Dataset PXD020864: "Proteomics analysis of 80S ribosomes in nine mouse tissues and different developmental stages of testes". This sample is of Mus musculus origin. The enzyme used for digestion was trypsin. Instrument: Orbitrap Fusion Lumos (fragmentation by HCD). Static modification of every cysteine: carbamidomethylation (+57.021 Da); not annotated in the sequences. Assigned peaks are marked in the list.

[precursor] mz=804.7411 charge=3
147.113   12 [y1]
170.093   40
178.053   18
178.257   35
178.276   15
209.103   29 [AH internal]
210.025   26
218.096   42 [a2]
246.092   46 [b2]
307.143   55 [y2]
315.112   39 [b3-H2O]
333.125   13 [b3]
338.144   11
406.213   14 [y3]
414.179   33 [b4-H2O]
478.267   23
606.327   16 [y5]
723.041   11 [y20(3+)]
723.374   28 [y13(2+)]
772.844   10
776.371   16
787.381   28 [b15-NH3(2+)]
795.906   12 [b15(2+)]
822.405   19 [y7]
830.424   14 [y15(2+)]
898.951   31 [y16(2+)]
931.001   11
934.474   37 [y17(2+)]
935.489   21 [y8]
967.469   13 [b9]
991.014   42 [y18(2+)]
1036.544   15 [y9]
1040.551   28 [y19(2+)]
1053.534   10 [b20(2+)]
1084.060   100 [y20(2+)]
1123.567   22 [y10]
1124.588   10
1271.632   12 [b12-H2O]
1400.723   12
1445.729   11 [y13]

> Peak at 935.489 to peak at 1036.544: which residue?
Gap of 101.055 observed, consistent with residue mass 101.048 for threonine (T).

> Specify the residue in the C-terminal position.
That is lysine (K).

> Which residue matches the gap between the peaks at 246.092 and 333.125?
The gap equals 87.033 and corresponds to serine (S), which has a residue mass of 87.032.

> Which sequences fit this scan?
NMSVIAHVDHGKSTLTDSLVCK, near certain, 99%